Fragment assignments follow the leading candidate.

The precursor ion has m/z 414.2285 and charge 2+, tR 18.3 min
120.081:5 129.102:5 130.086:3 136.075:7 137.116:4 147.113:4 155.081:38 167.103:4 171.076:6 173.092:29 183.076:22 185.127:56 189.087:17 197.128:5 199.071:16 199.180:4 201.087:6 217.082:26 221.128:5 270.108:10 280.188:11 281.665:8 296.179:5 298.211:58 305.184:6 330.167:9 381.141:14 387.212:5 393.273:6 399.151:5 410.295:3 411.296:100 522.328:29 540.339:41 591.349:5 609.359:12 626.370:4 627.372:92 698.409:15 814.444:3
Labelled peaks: a2 (173.092), b2-18 (183.076), y1 (185.127), int(SE-28) (189.087), int(SE-18) (199.071), b2 (201.087), int(SE) (217.082), b3-18 (270.108), y2 (298.211), y5-18^2+ (305.184), int(SEL) (330.167), b4-18 (399.151), y3 (411.296), y4-18 (522.328), y4 (540.339), y5-18 (609.359), y5 (627.372), y6 (698.409)
Best candidate: EASELLR[+10.0083], probability 0.99
PTMs: a heavy SILAC label on R7
Molecular formula: C28[13C]6H60N6[15N]4O13
Precursor mass error: +0.1 ppm
Bond coverage: 6 of 6
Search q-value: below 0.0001

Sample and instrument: The origin of the sample is Homo sapiens. SILAC (13C6-Arg, D4-Lys); APEX-G3BP1 or empty-vector APEX biotin-tyramide/H2O2 proximity labelling; streptavidin bead pull-down; light and heavy pull-downs mixed; Orbitrap Fusion Lumos LC-MS/MS. The sample was digested using trypsin. How were the spectra acquired? On Orbitrap Fusion Lumos, using HCD.